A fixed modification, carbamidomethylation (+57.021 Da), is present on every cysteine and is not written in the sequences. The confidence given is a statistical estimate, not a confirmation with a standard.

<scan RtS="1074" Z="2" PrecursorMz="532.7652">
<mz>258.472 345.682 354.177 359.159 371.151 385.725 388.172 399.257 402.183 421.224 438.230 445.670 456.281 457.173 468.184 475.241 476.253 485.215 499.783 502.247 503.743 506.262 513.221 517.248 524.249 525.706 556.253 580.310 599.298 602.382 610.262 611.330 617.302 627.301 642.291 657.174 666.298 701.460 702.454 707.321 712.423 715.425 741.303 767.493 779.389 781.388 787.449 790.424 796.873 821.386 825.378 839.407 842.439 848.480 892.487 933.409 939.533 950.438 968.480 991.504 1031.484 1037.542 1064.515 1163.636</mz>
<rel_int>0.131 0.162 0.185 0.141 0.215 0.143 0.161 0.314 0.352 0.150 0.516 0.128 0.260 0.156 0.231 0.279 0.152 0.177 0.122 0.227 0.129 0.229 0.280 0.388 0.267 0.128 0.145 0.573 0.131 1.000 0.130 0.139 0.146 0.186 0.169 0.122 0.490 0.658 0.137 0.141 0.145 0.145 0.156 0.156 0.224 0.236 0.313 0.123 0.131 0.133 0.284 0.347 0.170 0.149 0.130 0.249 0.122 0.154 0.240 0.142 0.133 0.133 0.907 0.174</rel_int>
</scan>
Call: PQMQAAYQK [0.90]
Mods: none
Calculated mass: 1063.5121 Da
Error: +3.5 ppm
Share of listed intensity explained: 25%
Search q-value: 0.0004
Protein: Hemoglobin subunit delta (HBD, P02042)
Location: 125-133
Organism: Homo sapiens
Measured neutral mass: 1063.516 Da
Order taken from the database: P1-Q2, M3-Q4, Y7-K9
Peak annotations:
* 1064.515 = prec
* 580.310 = y_5
* 438.230 = y_3
* 839.407 = y_7
* 524.249 = prec-NH3++
* 468.184 = b_4-NH3
* 627.301 = b_6
* 485.215 = b_4
* 950.438 = y_8-NH3
* 556.253 = b_5
* 599.298 = a_6
* 610.262 = b_6-NH3

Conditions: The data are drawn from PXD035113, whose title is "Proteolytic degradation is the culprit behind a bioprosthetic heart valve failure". Material from Homo sapiens was analysed. Proteins were proteolysed with trypsin. Analysis was carried out on maXis.